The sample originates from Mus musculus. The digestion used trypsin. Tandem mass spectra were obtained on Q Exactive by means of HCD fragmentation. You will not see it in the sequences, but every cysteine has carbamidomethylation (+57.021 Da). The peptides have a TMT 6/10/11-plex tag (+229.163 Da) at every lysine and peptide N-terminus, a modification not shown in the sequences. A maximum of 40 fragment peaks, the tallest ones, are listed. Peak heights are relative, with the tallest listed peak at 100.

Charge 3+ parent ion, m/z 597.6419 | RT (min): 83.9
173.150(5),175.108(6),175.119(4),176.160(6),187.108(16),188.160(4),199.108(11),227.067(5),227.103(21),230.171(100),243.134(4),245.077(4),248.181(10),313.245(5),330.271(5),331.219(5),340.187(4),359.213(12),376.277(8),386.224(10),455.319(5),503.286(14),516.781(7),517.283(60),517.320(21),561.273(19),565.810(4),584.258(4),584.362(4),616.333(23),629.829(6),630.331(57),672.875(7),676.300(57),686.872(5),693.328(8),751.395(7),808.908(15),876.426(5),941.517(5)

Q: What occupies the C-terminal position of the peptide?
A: Glycine (G)

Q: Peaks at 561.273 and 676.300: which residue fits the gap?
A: It works out to 115.027, which fits aspartate (D) (residue mass 115.027).

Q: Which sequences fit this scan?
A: ESDDKPEIEDVG (confidence 0.99)

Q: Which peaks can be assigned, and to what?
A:
  175.108 y2
  199.108 int(PE-28)
  227.067 int(ED-18)
  227.103 int(PE)
  230.171 cleaved tag
  243.134 int(EI)
  245.077 int(ED)
  331.219 a1
  340.187 int(PEI)
  359.213 b1
  455.319 int(KP)
  517.283 b5^2
  561.273 b3
  565.810 b6^2
  584.258 int(PEIED)
  584.362 int(KPE)
  630.331 b7^2
  676.300 b4
  686.872 b8^2
  751.395 b9^2
  808.908 b10^2

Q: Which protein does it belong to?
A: Heat shock protein HSP 90-alpha (Hsp90aa1, P07901), residues 251 to 262.